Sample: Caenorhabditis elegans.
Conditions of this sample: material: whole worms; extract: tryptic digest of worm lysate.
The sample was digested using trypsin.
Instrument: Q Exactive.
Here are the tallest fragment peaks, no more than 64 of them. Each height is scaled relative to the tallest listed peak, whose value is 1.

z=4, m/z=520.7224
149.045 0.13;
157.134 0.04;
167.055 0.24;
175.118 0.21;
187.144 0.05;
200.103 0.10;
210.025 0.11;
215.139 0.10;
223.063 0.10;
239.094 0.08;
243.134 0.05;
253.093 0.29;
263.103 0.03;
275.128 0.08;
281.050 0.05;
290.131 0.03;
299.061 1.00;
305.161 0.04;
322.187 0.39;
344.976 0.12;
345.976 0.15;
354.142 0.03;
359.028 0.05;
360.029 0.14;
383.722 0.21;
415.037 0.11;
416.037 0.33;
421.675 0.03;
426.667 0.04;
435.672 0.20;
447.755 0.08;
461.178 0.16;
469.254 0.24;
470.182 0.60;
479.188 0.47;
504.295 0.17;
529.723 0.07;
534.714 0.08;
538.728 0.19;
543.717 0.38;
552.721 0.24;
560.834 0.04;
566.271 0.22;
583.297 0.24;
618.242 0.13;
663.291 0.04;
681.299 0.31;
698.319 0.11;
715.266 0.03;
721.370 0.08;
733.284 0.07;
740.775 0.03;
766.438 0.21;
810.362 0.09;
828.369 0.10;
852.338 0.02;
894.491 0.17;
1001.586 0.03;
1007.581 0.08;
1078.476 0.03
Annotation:
ion	m/z
y1	175.118
b2	253.093
int. FD	263.103
y2-NH3	305.161
y2	322.187
b3	354.142
b7-H2O++	426.667
b7++	435.672
y3	469.254
b8-H2O++	470.182
b8++	479.188
b9-H2O++	543.717
b9++	552.721
y4-NH3	566.271
y4	583.297
b10++	618.242
y5-NH3	681.299
y5	698.319
b6-H2O	715.266
b6	733.284
y6-NH3	828.369
Top hit: DHTESYHSFMFDNFFR, 0.99
Modified residues: none
Mass error: +1.1 ppm
Bonds covered: 12 of 15
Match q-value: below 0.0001
Protein: Glucosamine-6-phosphate deaminase (T03F6.3, Q9XVJ2)
Location: 79-94
Neutral mass: 2078.860 Da
Residues the ladder does not order: D1-H2, E4-Y6
Apparently also in the isolation window: GAALEILGAPHLLMR/3 at m/z 521.30, with b3 200.103, y6 766.438, y8 894.491, y9 1007.581